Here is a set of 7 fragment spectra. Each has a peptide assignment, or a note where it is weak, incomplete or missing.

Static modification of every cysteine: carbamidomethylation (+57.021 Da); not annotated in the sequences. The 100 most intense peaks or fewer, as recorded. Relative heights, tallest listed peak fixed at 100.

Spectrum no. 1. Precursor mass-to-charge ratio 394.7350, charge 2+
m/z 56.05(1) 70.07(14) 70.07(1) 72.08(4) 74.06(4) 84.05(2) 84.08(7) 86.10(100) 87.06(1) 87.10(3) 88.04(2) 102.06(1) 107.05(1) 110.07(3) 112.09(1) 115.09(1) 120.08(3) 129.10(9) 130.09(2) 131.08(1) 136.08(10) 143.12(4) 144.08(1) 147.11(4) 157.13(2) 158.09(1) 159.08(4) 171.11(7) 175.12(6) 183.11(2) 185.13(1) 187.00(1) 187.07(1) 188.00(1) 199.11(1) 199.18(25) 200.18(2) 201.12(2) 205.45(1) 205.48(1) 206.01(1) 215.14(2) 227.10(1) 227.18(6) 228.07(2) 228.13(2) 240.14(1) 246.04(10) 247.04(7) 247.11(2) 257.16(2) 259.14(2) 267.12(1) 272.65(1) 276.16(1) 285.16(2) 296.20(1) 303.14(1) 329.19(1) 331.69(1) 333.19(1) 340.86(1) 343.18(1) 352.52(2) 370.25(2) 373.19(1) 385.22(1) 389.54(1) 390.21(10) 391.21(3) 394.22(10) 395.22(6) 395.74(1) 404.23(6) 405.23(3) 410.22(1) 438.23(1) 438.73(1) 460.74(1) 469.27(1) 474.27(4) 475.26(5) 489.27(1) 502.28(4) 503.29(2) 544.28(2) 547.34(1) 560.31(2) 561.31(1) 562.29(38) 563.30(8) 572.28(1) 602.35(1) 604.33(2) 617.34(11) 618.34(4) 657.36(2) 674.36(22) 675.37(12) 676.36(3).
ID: LLSAGATR, probability 70%
Fragment ions: 74.06 = Imm-T, 86.10 = Imm-L/I, 87.10 = Imm-L/I iso1, 112.09 = Imm-R-NH3, 131.08 = internal SA-CO, 158.09 = y1-NH3, 159.08 = internal SA, 175.12 = y1, 183.11 = internal LS-H2O, 199.18 = a2, 200.18 = a2 iso1, 201.12 = internal LS, 227.18 = b2, 259.14 = y2-NH3, 272.65 = y6-H2O++, 296.20 = b3-H2O, 404.23 = y4, 405.23 = y4 iso1, 475.26 = y5, 544.28 = y6-H2O, 562.29 = y6, 563.30 = y6 iso1

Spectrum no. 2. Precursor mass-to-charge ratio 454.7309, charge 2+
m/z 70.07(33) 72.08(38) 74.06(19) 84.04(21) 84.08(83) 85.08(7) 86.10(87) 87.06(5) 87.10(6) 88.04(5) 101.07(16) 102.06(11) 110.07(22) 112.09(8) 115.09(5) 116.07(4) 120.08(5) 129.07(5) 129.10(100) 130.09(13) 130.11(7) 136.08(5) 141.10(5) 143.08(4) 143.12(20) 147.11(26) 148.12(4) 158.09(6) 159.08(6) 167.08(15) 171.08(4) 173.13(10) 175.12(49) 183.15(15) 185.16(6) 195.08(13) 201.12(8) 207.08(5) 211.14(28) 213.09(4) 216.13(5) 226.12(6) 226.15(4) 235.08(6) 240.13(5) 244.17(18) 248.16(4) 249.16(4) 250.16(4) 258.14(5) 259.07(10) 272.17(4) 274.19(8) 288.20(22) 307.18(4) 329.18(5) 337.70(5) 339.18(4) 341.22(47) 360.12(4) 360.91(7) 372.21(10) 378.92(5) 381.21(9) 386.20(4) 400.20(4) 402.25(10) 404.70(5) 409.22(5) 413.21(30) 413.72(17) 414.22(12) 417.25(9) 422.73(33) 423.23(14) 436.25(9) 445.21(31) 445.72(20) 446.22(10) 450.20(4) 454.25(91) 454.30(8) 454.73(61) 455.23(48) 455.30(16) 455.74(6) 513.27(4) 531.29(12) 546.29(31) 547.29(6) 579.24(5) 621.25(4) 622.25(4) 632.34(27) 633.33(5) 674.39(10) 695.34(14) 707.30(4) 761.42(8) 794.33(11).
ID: M[+15.9949]SKEELR, probability 90%
Molecular formula: C36H65N11O14S
Fragment ions: 84.04 = Imm-E-H2O, 84.08 = Imm-K-NH3, 85.08 = Imm-K-NH3 iso1, 86.10 = Imm-L/I, 87.10 = Imm-L/I iso1, 102.06 = Imm-E, 112.09 = Imm-R-NH3, 158.09 = y1-NH3, 171.08 = b2-CH4SO, 175.12 = y1, 207.08 = a2, 235.08 = b2, 288.20 = y2, 329.18 = y5-NH3++, 337.70 = y5++, 372.21 = y6-H2O++, 381.21 = y6++, 417.25 = y3, 422.73 = p-CH4SO++, 423.23 = p-CH4SO++ iso1, 454.73 = p++, 546.29 = y4, 547.29 = y4 iso1, 621.25 = b5, 674.39 = y5, 761.42 = y6

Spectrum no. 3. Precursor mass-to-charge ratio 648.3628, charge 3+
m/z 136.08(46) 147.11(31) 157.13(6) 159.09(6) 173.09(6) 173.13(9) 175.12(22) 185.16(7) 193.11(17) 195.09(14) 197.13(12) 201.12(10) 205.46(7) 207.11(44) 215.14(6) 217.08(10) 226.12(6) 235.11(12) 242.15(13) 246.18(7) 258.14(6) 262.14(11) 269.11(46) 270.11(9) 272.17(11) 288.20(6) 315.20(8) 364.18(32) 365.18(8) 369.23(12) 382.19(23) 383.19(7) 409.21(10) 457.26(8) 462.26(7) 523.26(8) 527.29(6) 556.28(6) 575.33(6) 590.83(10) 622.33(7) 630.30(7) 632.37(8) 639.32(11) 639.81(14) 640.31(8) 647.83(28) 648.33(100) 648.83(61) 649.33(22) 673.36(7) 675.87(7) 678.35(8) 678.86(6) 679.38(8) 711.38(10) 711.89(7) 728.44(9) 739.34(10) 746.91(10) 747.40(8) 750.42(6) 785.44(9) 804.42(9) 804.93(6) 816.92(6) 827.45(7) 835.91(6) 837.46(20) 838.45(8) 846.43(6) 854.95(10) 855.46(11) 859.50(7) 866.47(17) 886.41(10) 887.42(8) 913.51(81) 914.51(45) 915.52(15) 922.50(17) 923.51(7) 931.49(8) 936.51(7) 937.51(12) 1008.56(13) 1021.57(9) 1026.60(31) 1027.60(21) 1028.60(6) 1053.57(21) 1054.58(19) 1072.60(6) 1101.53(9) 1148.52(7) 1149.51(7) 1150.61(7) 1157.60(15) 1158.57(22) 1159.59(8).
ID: unknown

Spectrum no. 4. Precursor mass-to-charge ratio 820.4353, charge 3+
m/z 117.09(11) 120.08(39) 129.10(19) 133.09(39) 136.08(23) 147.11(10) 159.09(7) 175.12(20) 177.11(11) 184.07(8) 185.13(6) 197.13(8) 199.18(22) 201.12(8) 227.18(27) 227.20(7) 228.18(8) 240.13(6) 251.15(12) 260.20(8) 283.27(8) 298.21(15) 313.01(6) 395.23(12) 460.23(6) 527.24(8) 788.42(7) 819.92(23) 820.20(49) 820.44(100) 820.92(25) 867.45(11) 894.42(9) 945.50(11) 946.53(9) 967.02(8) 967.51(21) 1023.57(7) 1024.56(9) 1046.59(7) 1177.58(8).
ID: unassigned

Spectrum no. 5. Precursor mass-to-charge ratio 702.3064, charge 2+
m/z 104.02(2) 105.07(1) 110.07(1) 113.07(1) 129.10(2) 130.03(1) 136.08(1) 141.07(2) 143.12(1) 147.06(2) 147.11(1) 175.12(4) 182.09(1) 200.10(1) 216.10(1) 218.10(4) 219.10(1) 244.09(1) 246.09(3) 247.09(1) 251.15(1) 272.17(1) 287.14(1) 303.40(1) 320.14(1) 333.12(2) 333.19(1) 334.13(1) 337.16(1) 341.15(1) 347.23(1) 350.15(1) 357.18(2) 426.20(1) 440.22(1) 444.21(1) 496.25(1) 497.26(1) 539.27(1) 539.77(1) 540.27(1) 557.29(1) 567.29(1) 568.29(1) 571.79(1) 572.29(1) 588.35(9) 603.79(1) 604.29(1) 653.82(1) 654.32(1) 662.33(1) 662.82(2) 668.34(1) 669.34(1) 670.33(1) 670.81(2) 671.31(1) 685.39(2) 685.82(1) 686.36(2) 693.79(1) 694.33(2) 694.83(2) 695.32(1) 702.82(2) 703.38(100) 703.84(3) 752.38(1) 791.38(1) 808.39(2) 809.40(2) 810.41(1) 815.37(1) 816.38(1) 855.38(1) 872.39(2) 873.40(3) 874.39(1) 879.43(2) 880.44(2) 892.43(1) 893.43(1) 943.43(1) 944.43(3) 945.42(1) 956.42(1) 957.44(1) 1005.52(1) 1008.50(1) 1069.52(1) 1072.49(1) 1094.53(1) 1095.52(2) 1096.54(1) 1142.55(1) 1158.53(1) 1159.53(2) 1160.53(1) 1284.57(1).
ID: unassigned

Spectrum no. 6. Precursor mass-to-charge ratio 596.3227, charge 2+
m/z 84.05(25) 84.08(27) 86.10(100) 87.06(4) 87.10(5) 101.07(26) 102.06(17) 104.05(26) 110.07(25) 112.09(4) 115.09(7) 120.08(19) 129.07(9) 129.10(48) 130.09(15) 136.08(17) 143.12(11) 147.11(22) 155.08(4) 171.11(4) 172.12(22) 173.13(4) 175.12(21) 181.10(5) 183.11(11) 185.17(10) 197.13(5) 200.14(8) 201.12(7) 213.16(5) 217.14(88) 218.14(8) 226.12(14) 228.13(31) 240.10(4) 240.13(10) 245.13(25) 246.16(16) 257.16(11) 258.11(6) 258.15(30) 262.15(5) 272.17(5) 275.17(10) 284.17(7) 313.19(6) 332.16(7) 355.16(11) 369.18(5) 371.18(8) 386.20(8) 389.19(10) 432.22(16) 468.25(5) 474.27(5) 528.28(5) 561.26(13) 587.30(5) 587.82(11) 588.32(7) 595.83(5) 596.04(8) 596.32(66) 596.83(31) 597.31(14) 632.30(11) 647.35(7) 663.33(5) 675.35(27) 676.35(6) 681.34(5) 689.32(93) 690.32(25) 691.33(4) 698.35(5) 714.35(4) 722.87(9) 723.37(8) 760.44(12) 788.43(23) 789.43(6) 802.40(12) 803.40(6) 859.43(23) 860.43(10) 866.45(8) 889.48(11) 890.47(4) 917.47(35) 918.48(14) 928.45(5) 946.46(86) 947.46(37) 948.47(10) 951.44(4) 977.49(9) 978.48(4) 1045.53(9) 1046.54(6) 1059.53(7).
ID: REELFIEQK, probability 85%
Molecular formula: C53H86N14O17
Fragment ions: 84.05 = Imm-E-H2O, 84.08 = Imm-K-NH3, 86.10 = Imm-L/I, 87.10 = Imm-L/I iso1, 101.07 = Imm-Q, 102.06 = Imm-E, 112.09 = Imm-R-NH3, 120.08 = Imm-F, 129.10 = y1-H2O, 130.09 = y1-NH3, 147.11 = y1, 257.16 = y2-H2O, 258.15 = y2-NH3, 275.17 = y2, 386.20 = y3-H2O, 528.28 = b4, 647.35 = a5, 675.35 = b5, 676.35 = b5 iso1, 760.44 = a6, 788.43 = b6, 789.43 = b6 iso1, 889.48 = a7, 917.47 = b7, 918.48 = b7 iso1, 1045.53 = b8, 1046.54 = b8 iso1

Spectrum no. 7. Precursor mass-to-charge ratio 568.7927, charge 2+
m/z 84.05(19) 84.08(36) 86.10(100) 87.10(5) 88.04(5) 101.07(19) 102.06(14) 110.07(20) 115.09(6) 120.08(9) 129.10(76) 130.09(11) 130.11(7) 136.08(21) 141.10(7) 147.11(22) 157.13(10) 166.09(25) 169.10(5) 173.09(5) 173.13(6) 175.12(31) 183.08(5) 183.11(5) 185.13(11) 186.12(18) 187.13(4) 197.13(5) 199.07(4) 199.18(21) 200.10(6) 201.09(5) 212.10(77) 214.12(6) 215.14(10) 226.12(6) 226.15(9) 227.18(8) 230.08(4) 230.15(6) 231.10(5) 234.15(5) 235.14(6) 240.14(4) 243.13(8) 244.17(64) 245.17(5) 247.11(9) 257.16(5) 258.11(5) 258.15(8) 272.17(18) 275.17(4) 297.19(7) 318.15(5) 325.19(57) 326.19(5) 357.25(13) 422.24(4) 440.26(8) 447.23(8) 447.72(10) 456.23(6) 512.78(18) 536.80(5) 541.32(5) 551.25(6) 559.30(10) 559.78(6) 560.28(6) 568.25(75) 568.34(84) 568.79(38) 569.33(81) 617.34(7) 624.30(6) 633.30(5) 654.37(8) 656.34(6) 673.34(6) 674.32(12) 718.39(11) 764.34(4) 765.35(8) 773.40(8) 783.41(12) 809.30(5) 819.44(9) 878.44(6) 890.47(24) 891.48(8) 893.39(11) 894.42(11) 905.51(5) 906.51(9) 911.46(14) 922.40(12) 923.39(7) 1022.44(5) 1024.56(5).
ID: VM[+15.9949]ATTGGTNLR, probability 65%
Fragment ions: 86.10 = Imm-L/I, 87.10 = Imm-L/I iso1, 175.12 = y1, 183.11 = b2-CH4SO, 247.11 = b2, 318.15 = b3, 536.80 = p-CH4SO++, 560.28 = p-NH3++, 617.34 = y6, 718.39 = y7, 819.44 = y8, 890.47 = y9, 891.48 = y9 iso1

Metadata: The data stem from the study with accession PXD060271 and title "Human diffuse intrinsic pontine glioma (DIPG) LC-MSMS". Sample source (organism): Homo sapiens. Sample details: material: cells; extract: anti-Flag immunoprecipitation. The enzyme used for digestion was trypsin. Run on Q Exactive HF, fragmented with HCD.